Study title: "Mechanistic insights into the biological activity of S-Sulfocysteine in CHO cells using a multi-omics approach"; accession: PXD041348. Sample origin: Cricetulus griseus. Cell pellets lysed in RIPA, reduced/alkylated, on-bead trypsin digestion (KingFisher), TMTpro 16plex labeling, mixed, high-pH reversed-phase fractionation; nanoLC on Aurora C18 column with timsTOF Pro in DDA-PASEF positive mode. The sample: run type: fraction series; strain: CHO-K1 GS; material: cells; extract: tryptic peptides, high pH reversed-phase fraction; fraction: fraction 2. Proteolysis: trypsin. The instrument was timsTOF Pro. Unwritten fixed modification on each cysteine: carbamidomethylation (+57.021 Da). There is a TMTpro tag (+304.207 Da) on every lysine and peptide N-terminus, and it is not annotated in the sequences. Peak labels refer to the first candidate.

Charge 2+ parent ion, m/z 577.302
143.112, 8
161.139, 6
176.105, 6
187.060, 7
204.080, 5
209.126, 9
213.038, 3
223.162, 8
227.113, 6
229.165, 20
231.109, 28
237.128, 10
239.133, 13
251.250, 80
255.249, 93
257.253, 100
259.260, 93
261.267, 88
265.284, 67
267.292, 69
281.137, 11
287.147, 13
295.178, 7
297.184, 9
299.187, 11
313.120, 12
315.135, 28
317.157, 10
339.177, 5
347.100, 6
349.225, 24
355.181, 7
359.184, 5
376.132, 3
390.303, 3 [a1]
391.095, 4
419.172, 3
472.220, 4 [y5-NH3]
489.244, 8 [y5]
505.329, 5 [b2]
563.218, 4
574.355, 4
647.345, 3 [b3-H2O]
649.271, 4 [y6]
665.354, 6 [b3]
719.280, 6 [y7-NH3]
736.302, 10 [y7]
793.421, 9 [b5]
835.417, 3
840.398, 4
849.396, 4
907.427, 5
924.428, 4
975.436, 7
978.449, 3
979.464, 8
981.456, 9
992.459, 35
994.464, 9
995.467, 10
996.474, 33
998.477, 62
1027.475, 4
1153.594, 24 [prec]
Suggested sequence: LSCAGADR
Reliability: 65%
Precursor neutral mass: 1152.589 Da